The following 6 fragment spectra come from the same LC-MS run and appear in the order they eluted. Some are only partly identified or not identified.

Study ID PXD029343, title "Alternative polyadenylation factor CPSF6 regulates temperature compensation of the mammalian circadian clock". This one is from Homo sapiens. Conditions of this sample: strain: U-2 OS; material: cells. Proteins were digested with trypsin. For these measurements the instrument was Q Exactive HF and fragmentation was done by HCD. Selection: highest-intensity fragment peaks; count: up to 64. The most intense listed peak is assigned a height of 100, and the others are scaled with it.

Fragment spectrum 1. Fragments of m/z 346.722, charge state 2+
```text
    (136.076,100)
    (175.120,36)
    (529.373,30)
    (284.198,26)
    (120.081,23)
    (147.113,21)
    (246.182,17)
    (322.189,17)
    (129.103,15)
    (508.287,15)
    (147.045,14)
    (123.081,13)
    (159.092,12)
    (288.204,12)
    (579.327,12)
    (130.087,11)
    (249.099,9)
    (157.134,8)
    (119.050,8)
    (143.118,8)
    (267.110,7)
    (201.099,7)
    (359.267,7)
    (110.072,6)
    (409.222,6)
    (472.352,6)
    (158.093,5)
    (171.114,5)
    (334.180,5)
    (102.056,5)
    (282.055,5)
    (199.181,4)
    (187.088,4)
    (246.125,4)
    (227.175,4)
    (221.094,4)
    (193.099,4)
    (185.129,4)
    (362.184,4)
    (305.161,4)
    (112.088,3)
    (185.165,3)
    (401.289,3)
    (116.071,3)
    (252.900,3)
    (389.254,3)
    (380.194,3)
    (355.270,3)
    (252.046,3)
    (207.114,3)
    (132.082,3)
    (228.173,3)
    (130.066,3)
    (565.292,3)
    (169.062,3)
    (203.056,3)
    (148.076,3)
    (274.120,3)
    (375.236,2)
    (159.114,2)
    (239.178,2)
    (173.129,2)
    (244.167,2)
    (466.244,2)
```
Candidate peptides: not identified

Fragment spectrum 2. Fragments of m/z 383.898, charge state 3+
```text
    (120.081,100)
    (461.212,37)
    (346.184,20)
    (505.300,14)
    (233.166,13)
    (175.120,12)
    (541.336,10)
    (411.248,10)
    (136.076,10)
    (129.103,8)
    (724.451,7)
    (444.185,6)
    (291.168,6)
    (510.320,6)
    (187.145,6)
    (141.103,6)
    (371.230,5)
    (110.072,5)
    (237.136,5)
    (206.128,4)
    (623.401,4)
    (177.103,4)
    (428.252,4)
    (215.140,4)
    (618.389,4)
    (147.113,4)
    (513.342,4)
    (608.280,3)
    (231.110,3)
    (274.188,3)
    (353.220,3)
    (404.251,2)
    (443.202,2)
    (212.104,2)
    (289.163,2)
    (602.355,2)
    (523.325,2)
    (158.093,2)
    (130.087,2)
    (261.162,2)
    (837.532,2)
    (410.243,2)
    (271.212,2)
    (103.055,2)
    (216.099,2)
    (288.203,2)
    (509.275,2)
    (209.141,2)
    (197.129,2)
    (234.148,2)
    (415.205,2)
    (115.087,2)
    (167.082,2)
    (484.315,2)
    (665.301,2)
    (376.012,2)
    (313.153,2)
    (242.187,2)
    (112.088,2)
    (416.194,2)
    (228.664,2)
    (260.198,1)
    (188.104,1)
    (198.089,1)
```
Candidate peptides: unidentified

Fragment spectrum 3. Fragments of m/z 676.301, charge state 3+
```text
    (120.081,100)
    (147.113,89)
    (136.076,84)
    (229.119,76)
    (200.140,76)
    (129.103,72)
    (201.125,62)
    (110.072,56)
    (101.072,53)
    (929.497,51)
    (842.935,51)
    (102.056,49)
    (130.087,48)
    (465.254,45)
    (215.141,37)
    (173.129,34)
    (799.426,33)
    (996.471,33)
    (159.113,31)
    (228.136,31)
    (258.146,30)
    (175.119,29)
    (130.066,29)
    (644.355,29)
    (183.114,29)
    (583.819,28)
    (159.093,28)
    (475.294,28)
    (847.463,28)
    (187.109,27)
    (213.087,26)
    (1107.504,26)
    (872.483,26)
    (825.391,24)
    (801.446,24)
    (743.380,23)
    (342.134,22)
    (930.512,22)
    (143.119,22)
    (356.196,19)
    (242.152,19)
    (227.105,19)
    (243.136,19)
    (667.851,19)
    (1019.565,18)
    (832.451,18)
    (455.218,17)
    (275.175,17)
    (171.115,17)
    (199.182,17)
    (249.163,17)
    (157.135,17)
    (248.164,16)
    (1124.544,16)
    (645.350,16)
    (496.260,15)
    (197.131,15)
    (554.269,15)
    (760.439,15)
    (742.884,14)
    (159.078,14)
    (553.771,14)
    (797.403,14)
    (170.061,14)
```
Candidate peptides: not identified

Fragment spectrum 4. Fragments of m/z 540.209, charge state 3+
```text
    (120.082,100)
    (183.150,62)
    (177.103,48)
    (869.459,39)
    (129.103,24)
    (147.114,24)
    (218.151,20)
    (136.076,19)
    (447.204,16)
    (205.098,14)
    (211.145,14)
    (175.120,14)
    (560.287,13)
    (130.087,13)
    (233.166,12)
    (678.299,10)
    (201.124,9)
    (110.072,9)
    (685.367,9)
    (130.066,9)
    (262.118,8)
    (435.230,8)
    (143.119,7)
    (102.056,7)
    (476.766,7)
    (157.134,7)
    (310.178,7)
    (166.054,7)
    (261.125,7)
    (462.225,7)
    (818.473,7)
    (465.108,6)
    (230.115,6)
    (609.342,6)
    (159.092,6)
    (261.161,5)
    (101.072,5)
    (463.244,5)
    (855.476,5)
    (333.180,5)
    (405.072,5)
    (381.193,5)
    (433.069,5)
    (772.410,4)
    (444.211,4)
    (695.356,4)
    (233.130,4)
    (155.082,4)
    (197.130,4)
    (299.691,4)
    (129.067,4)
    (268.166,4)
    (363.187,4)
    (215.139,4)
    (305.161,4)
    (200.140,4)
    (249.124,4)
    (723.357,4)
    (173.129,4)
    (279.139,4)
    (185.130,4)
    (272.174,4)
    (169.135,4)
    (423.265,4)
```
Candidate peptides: not identified

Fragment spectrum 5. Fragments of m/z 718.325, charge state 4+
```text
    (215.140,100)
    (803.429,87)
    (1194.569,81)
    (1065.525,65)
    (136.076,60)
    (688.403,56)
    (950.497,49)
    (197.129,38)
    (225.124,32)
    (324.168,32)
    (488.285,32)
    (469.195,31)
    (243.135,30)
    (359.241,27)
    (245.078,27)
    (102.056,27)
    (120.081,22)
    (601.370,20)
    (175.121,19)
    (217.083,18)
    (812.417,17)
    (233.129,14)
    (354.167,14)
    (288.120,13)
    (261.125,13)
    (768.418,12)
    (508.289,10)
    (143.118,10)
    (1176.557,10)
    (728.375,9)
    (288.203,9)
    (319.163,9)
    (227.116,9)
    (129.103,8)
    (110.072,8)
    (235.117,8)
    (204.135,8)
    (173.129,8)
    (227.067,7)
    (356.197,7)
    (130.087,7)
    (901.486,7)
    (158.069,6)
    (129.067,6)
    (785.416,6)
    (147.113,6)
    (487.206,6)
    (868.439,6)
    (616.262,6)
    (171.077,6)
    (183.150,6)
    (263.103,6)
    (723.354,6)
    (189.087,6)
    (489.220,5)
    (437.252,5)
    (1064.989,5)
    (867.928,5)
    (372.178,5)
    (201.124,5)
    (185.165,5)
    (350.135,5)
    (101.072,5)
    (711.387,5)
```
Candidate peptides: unidentified

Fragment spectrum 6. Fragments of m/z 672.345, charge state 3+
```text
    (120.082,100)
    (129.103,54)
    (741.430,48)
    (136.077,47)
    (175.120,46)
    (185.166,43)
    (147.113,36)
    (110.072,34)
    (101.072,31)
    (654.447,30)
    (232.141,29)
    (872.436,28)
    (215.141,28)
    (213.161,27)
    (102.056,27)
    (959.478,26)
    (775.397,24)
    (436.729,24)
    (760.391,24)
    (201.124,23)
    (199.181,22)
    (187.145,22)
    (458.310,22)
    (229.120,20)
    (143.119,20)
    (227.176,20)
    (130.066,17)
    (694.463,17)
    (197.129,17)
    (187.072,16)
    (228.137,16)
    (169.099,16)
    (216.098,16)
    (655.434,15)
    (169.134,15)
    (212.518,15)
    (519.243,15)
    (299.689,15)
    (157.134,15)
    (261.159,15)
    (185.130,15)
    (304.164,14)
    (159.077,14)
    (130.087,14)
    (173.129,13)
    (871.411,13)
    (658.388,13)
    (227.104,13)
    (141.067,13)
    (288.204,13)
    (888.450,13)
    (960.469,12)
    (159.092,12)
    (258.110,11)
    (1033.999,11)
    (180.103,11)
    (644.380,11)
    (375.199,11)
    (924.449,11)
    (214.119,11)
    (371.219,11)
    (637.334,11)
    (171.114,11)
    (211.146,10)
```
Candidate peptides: no reliable match